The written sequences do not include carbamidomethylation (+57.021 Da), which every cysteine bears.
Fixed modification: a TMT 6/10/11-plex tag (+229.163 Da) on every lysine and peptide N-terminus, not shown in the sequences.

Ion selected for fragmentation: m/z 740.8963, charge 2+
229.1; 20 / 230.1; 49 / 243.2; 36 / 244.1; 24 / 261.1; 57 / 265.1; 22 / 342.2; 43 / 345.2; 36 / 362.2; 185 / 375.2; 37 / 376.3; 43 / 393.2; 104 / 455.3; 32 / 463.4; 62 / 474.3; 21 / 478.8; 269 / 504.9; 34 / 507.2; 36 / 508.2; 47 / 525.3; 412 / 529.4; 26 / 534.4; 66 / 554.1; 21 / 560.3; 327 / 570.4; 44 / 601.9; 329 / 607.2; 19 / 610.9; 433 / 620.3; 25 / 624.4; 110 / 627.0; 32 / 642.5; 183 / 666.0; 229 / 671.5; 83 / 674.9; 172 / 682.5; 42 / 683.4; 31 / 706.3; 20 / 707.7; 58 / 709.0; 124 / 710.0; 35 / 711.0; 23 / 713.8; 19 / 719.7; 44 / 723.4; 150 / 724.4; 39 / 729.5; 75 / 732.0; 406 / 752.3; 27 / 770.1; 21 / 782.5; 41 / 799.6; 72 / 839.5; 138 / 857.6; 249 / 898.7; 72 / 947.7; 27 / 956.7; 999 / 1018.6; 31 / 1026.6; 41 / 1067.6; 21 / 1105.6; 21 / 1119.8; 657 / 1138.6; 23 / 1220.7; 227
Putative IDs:
1. IADISQVYTQN | 99%
Modified residues: only the fixed ones
Theoretical neutral mass: 1479.7772 Da
Precursor mass error: +0.6 ppm
Backbone bonds with an ion: 9 of 10
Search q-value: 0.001
Taxon: Homo sapiens
Measured neutral mass: 1479.778 Da
Cleavage: one end was not made by the enzyme
Order not fixed by the main ion series: Q10-N11
Explained peaks: 243.2 (y2-H2O); 261.1 (y2); 345.2 (y3-NH3); 362.2 (y3); 507.2 (y4-H2O); 508.2 (y4-NH3); 525.3 (y4); 529.4 (b3); 624.4 (y5); 642.5 (b4); 729.5 (b5); 732.0 (p-H2O^2+); 839.5 (y7); 857.6 (b6); 956.7 (b7); 1067.6 (y9); 1119.8 (b8); 1138.6 (y10); 1220.7 (b9)

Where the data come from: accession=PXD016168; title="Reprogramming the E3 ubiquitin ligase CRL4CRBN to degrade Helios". The origin of the sample is Homo sapiens. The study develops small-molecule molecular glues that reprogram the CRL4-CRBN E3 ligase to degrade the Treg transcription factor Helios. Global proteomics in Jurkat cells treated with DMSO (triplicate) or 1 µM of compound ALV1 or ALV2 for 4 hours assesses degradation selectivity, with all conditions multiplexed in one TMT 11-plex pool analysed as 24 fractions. Sample details: run type: fraction series; strain: Jurkat; material: cells; health: T-cell acute lymphoblastic leukemia cell line; time: 4 hours; tmt channels: vehicle (DMSO) x3, ALV1 1 µM, ALV2 1 µM; fraction: 12. Proteolytic enzyme: trypsin. Instrument = Orbitrap Fusion Lumos; fragmentation = CID. Fragment masses are of low resolution, good to about 0.5 m/z.